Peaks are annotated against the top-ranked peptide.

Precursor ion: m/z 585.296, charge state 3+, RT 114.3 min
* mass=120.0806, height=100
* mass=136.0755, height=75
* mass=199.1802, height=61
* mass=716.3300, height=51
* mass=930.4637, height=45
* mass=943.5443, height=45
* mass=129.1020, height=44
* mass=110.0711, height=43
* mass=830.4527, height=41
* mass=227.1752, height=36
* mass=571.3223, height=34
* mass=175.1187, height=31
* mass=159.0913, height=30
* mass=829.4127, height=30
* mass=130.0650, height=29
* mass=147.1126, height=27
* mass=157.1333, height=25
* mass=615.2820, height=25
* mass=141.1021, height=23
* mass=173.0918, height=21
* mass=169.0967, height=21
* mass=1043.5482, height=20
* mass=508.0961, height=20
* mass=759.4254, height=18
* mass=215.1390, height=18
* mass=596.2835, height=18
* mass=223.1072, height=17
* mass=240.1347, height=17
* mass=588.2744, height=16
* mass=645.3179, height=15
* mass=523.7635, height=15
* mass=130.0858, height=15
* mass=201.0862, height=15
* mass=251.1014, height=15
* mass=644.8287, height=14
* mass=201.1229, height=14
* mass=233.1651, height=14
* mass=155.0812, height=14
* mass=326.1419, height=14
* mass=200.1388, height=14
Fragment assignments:
175.1187 → y1 +R
615.2820 → y5
716.3300 → y6 +T
829.4127 → y7 +L
930.4637 → y8 +T
1043.5482 → y9 +L
201.0862 → b2 +EA
173.0918 → a2
201.1229 → internal LS
215.1390 → internal LT
223.1072 → internal SY-CO
251.1014 → internal SY
110.0711 → Imm-H
120.0806 → Imm-F
136.0755 → Imm-Y
Plausible peptides:
1. EALSYFLTLTSESHR (confident)
Calculated mass: 1752.8683 Da; Protein match: Brefeldin A-inhibited guanine nucleotide-exchange protein 1 (Arfgef1, G3X9K3); Position in protein: 1757-1771; Protein's organism: Mus musculus; Neutral mass: 1752.866 Da; Residues whose order the peaks leave open: E1-A2, L3-F6, S11-H14

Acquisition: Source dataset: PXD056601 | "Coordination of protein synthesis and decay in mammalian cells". Material from Mus musculus was analysed. Digestion of the proteins employed trypsin. The fragmentation method was HCD, and the measurements were made on Orbitrap Exploris 480.